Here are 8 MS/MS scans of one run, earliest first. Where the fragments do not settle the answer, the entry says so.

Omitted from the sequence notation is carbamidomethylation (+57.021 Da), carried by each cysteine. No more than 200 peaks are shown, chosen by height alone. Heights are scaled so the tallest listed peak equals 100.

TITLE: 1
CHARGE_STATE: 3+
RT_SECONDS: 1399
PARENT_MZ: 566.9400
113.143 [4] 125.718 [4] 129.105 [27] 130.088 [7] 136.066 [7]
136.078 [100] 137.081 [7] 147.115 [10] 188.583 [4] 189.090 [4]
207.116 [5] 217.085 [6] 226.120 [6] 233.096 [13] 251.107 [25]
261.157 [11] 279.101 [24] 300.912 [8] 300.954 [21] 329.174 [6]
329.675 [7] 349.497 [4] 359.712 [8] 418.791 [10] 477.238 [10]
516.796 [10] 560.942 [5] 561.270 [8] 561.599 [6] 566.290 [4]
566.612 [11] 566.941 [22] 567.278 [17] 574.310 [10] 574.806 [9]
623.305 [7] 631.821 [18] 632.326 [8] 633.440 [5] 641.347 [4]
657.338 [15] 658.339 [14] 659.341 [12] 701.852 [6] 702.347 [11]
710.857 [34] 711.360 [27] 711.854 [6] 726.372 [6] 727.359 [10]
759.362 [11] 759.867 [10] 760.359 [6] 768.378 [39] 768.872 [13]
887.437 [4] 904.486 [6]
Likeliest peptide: unknown

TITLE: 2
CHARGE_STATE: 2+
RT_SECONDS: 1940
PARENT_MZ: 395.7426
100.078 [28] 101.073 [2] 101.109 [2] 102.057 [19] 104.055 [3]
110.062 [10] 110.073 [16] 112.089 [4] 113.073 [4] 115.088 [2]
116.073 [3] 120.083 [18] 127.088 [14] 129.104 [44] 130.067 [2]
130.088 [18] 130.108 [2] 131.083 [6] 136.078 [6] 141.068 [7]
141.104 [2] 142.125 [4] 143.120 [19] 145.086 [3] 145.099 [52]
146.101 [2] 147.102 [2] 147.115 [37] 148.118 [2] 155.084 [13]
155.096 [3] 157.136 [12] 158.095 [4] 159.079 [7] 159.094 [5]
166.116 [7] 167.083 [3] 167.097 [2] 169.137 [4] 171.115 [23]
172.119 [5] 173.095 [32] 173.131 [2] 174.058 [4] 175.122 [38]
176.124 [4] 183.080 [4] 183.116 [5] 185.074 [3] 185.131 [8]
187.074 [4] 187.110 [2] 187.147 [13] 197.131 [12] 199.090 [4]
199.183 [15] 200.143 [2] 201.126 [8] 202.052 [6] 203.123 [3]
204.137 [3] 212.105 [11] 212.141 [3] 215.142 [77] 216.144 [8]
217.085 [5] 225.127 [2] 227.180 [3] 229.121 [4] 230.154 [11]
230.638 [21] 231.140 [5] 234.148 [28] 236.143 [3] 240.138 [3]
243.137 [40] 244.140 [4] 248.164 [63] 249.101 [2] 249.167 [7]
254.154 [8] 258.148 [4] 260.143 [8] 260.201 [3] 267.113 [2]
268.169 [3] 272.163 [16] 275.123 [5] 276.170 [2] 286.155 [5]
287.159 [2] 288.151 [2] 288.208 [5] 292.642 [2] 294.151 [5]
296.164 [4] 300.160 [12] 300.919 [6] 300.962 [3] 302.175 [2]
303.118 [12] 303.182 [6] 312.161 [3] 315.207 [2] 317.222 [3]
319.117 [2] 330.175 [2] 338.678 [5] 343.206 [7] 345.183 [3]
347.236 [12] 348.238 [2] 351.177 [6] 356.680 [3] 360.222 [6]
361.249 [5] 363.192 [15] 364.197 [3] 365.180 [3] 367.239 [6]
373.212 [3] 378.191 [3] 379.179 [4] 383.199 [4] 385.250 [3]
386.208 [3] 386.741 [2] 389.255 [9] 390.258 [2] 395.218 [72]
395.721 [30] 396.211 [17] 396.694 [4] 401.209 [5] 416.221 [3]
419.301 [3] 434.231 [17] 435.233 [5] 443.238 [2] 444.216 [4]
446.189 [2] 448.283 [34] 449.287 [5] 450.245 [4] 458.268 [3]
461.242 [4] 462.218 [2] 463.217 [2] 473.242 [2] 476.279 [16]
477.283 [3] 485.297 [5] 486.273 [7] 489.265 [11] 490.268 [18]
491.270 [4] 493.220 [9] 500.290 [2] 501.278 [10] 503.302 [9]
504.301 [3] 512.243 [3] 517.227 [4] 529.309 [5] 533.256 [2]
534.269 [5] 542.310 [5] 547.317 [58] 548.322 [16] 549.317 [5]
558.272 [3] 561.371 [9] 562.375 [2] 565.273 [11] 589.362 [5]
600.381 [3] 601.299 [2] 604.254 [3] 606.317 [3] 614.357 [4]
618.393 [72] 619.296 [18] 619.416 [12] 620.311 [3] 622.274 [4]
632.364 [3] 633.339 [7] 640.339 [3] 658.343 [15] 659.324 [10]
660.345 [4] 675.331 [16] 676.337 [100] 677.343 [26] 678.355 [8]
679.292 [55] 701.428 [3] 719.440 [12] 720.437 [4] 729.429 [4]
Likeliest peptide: ATGITLSK [highly likely, 95%]
Labelled peaks:
ion	m/z
immonium K	101.109
y1-H2O	129.104
y1-NH3	130.088
y1-H2O isotope	130.108
a2	145.099
a2 isotope	146.101
y1	147.115
y1 isotope	148.118
b2-H2O	155.084
b2	173.095
b3-H2O	212.105
y2	234.148
TGI-H2O internal	254.154
TGI internal	272.163
TLS internal	302.175
a4	315.207
b4	343.206
y3	347.236
y3 isotope	348.238
y7++	360.222
TGIT internal	373.212
GITL internal	385.250
precursor-H2O++	386.741
y4	448.283
y4 isotope	449.287
y5	561.371
y5 isotope	562.375
y6-H2O	600.381
y6	618.393
y7-H2O	701.428
y7	719.440
y7 isotope	720.437

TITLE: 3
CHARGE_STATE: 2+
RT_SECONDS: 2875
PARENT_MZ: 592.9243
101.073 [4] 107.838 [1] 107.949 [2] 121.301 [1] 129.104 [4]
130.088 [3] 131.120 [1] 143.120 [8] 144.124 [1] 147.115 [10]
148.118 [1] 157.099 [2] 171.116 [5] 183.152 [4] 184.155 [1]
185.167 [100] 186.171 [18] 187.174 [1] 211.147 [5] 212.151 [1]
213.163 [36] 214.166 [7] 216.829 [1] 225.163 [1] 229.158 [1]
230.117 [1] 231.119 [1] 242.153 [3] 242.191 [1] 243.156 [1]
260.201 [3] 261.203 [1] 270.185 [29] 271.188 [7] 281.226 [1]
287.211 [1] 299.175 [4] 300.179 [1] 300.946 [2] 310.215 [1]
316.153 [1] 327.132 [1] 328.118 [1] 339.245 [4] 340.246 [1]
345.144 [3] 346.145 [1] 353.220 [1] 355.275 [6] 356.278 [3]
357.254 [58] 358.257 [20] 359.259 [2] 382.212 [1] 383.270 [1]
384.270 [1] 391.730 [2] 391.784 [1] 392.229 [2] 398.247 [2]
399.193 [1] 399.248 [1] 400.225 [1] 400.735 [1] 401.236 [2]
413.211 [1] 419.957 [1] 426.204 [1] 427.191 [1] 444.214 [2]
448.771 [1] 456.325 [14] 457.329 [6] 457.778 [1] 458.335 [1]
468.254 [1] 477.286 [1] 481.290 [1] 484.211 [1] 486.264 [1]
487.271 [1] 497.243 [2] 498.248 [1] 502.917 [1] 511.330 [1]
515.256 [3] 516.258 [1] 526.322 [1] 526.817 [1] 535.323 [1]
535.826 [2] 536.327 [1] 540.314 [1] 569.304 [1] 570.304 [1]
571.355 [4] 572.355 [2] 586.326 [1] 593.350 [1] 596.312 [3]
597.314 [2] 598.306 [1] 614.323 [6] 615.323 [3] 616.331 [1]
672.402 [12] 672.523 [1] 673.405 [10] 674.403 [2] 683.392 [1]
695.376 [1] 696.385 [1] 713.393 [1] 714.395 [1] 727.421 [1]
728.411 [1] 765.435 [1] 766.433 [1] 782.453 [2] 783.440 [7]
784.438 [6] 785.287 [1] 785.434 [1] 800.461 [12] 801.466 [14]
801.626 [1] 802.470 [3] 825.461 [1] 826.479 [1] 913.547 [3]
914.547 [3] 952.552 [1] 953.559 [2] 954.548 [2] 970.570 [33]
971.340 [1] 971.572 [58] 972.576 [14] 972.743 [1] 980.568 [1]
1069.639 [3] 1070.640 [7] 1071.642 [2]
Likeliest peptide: no confident match

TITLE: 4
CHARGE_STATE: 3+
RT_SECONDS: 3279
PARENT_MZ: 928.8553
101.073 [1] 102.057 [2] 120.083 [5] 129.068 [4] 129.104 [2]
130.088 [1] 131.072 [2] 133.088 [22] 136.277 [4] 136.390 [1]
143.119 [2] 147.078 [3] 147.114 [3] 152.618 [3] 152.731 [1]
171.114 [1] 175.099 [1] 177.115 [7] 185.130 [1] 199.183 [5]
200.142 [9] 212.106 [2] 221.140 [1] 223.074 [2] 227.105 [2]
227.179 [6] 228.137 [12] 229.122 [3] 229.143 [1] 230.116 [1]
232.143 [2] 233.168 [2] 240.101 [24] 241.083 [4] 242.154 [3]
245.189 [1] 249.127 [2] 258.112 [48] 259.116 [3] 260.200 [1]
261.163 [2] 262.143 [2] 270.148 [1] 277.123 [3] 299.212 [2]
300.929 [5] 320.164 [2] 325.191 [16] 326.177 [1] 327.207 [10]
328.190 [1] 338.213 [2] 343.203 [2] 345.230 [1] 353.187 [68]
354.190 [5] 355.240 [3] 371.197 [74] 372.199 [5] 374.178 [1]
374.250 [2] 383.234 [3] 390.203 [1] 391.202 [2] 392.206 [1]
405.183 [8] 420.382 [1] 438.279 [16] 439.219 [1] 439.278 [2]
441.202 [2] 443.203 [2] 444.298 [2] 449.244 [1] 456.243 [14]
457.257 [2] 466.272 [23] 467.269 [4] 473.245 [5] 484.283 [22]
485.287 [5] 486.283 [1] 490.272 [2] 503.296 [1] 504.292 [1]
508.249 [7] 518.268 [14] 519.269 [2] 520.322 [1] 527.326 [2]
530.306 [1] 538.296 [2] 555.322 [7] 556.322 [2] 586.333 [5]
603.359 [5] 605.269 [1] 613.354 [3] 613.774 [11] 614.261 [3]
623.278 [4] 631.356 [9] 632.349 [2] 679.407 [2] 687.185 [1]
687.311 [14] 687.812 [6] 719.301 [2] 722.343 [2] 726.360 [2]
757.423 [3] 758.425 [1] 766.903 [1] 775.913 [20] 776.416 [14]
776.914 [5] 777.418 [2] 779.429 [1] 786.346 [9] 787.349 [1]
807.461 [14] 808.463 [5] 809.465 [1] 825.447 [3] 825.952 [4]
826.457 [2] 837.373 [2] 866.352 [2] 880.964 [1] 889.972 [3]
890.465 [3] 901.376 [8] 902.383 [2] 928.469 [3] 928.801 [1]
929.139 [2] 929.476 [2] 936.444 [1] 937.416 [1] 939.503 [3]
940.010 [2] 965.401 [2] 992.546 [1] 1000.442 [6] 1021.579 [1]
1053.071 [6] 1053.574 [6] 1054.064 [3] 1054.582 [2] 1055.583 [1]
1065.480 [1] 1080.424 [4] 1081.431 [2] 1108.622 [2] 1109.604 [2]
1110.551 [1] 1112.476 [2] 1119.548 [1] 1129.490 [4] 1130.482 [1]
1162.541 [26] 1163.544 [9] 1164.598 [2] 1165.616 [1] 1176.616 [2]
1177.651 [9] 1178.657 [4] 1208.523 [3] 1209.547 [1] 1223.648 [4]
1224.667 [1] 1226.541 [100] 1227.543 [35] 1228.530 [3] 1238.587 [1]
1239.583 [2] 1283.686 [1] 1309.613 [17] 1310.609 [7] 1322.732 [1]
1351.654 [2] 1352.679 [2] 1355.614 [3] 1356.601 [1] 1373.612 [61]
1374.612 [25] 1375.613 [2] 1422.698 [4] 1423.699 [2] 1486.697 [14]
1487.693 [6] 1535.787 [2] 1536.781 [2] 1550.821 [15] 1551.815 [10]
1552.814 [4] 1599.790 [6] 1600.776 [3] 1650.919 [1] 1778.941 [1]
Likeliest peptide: no confident match

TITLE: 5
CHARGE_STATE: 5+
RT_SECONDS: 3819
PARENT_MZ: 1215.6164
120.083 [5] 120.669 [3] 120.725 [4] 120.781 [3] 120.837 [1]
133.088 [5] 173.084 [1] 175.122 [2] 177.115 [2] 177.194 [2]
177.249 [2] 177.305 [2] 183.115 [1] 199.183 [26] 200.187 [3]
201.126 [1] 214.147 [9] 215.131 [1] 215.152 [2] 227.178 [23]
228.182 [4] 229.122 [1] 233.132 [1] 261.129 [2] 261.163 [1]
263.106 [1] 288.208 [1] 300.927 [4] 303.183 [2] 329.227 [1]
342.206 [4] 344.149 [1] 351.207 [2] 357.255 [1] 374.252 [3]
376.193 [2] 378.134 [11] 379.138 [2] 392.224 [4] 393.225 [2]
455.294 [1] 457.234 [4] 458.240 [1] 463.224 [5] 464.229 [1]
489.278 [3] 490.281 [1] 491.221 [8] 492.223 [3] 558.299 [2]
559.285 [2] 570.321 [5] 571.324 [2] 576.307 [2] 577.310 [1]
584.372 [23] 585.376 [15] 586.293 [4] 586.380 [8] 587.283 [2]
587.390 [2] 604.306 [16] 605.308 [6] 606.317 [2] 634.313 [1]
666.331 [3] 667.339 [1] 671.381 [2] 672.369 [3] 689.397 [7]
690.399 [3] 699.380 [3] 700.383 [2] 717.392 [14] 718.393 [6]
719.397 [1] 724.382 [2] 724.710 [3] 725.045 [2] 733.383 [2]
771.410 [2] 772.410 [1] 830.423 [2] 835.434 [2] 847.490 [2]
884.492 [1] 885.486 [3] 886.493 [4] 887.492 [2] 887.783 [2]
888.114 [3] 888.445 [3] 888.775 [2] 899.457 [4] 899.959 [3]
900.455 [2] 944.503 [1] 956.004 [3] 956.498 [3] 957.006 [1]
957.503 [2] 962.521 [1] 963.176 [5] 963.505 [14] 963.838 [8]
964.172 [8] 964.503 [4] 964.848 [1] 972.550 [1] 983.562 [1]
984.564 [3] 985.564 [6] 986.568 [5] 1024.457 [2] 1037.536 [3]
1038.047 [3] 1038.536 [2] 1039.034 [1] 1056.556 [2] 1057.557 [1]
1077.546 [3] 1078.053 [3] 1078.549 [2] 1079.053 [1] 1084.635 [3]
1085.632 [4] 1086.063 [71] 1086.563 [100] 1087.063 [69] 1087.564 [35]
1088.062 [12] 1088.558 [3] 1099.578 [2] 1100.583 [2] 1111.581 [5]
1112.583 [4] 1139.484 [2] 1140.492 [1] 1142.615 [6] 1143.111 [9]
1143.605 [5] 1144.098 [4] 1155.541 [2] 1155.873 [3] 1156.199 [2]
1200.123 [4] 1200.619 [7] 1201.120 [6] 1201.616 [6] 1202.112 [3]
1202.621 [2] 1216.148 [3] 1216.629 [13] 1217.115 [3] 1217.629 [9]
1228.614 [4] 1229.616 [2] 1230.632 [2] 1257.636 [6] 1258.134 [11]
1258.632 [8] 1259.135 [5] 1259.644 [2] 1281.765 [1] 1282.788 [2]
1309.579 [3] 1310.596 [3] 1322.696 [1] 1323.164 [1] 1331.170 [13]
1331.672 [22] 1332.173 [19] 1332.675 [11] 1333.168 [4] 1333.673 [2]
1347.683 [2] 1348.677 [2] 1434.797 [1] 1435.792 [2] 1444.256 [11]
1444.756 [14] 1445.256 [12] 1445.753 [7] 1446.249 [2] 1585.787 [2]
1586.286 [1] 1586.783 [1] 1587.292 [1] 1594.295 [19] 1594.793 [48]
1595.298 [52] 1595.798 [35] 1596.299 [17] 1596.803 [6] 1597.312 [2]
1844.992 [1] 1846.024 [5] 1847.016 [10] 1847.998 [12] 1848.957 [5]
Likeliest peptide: unidentified

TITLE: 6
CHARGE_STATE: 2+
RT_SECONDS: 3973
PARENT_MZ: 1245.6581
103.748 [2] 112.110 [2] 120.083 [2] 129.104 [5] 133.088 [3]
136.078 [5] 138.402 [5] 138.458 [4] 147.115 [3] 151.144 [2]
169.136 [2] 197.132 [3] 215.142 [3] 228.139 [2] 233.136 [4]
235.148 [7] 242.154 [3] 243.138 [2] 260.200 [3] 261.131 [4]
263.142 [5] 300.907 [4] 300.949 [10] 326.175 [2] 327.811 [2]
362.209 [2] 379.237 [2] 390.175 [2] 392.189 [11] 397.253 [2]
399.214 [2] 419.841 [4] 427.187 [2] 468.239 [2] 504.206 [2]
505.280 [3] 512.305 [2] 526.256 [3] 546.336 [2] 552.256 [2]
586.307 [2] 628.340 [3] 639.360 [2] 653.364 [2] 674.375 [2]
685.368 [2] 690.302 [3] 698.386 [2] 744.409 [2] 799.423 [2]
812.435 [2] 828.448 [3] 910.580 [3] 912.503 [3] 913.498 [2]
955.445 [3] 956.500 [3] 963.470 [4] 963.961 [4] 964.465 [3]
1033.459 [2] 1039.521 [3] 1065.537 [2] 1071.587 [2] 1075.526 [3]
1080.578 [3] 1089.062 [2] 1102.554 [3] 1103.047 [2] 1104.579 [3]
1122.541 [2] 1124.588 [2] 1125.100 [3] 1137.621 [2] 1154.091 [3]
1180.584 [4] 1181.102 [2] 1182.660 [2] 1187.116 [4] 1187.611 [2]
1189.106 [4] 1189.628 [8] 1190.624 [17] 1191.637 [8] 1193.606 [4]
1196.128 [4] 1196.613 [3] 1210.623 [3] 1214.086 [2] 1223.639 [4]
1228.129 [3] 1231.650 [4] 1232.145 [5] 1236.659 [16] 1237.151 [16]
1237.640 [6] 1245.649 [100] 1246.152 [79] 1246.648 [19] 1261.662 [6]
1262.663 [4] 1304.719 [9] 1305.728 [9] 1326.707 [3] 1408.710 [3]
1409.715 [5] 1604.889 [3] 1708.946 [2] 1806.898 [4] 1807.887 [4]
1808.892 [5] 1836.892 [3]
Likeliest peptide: no reliable match

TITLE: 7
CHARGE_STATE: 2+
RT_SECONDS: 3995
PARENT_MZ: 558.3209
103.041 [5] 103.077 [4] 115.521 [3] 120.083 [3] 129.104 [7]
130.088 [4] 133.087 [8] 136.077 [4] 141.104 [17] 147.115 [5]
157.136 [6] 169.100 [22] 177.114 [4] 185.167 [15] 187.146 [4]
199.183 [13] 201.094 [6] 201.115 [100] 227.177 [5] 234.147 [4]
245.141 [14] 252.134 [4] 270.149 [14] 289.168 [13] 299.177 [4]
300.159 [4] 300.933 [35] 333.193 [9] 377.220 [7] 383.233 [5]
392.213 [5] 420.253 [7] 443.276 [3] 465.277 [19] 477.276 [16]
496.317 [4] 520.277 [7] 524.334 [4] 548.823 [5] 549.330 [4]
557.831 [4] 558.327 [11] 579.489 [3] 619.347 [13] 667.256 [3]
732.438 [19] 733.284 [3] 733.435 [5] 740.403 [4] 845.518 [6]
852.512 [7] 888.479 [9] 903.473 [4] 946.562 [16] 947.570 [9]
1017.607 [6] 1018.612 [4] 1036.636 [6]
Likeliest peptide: not identified

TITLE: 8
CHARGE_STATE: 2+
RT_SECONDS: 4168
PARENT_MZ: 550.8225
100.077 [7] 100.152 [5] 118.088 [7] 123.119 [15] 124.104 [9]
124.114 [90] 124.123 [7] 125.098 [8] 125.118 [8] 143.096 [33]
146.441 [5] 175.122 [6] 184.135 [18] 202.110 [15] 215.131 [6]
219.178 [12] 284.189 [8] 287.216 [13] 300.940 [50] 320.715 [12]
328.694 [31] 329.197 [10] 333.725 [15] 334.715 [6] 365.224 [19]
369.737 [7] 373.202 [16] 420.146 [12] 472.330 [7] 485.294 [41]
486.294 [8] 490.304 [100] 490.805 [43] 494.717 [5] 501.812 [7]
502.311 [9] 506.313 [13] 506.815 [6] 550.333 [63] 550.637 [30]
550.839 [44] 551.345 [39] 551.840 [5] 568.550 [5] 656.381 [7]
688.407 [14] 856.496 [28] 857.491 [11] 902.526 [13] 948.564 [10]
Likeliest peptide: unassigned

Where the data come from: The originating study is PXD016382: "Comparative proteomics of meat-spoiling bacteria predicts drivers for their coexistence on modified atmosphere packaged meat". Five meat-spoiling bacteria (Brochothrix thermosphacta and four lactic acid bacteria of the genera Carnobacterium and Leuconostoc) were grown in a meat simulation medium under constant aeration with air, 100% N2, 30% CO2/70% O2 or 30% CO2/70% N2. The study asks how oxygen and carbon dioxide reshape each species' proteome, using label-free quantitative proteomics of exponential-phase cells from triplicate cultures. Conditions of this sample: material: bacterial cells; medium: meat simulation medium; time: exponential growth phase. Proteolysis: trypsin. Fragmentation by HCD; spectra measured on Q Exactive HF-X.